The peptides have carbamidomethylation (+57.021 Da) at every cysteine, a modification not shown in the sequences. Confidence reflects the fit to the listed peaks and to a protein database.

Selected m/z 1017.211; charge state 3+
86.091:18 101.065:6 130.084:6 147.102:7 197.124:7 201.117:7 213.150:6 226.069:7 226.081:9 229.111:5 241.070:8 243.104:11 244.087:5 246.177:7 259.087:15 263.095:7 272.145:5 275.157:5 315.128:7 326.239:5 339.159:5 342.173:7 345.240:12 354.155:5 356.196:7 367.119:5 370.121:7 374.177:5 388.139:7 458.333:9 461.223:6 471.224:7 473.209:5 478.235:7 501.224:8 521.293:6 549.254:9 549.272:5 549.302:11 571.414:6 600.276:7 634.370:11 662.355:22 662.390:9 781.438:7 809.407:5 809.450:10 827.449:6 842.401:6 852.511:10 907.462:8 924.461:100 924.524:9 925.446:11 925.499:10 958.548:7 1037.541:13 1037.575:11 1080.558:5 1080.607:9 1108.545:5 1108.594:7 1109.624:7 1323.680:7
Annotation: 246.177 y2 +VK | 458.333 y4 +IV | 571.414 y5 +L | 958.548 y8 +EEE | 478.235 b4 | 549.272 b5 +A | 662.355 b6 +L | 924.461 b8 +FD | 1037.541 b9 +I | 1108.594 b10 +A | 130.084 y1-NH3 | 374.177 b3-NH3 | 461.223 b4-NH3 | 315.128 internal-ANE | 342.173 internal-NQV
Interpretation: RYASALFDIANESAQLNQVEEELIVVK (prob. 0.90)
Theoretical neutral mass: 3048.5768 Da
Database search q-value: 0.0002
Protein match: ATP synthase subunit delta (atpH, P37811)
Protein positions: 9-35
Species: Bacillus subtilis
Residues the ladder does not order: R1-S4, F7-D8, N11-V19, I24-V25, V26-K27

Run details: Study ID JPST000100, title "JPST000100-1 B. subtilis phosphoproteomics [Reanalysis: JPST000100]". Sample source (organism): Bacillus subtilis. Conditions of this sample: extract: phosphopeptide enrichment. Enzyme: trypsin. Mass spectrometer: TripleTOF 5600.